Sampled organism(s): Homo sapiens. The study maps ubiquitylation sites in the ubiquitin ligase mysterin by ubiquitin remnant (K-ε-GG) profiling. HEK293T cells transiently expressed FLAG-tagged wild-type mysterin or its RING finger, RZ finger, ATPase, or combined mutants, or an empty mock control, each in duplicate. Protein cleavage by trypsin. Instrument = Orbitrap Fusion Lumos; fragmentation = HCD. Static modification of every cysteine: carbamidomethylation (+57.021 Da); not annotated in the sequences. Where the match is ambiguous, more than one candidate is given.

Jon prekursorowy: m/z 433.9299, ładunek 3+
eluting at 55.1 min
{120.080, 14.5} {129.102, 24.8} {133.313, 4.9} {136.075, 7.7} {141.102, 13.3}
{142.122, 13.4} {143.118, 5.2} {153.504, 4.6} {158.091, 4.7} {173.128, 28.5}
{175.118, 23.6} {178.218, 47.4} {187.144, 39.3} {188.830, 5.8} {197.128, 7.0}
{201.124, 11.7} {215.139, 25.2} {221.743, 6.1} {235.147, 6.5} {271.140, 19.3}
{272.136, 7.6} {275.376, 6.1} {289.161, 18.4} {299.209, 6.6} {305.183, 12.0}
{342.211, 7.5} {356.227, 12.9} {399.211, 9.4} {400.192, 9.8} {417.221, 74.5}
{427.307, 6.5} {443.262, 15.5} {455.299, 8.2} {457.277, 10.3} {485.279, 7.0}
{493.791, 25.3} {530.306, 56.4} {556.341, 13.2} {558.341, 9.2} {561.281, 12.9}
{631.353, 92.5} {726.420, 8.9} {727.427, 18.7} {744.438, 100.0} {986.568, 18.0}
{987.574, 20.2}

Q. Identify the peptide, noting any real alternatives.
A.
* ITVK[GG]LTIQNR - 99%

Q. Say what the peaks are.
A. 158.09 -> y1-NH3; 173.13 -> int TV-CO; 175.12 -> y1; 187.14 -> a2; 197.13 -> b2-H2O; 201.12 -> int TV; 215.14 -> b2; 272.14 -> y2-NH3; 289.16 -> y2; 342.21 -> int VK[GG]; 356.23 -> int K[GG]L; 399.21 -> y3-H2O; 400.19 -> y3-NH3; 417.22 -> y3; 443.26 -> int TVK[GG]; 455.30 -> int VK[GG]L; 457.28 -> int K[GG]LT; 485.28 -> y7-NH3 2+; 493.79 -> y7 2+; 530.31 -> y4; 556.34 -> b4; 631.35 -> y5; 726.42 -> y6-H2O; 744.44 -> y6; 986.57 -> y7; 987.57 -> y7 isotope

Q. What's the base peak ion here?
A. m/z 744.438 is identified as y6, representing the last 6 residues (LTIQNR), charge 1+.

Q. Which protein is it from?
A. Large ribosomal subunit protein uL11 (RPL12, P30050), residues 58 to 67.